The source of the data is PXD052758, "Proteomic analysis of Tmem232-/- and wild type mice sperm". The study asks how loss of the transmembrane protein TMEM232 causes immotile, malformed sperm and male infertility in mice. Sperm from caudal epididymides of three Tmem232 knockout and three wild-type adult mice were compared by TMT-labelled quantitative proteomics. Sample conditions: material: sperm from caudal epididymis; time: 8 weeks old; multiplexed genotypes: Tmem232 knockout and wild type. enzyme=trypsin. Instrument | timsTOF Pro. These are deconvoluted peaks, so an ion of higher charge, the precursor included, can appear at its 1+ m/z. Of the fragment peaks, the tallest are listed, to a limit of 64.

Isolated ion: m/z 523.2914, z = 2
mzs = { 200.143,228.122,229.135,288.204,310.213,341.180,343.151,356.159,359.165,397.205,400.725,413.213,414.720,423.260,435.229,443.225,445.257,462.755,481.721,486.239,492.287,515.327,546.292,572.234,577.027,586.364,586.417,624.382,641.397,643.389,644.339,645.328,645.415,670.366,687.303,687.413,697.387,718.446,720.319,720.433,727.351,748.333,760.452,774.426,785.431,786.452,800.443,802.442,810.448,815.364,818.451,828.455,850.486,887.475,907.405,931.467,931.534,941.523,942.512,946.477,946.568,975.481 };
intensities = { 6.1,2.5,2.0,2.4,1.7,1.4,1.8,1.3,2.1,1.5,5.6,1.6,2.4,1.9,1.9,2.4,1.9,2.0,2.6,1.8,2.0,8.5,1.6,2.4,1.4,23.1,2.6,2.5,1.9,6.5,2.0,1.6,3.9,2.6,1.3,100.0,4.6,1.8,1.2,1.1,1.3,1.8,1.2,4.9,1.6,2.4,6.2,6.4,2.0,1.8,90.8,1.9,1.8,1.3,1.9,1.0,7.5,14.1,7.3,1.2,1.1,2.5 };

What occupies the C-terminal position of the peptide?
The residue is arginine (R).

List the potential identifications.
NLMTALNIR - very high, 99%

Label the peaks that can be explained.
288.204: y(2), 400.725: y(7)-H2O 2+, 515.327: y(4), 586.364: y(5), 644.339: b(6), 687.413: y(6), 800.443: y(7)-H2O, 818.451: y(7), 931.534: y(8)

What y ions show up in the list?
y2, y4, y5, y6, y7 and y8.

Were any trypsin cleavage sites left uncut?
None present.

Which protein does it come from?
Beta-galactosidase (Glb1, P23780), residues 460 to 468 (shared; other genes: 2).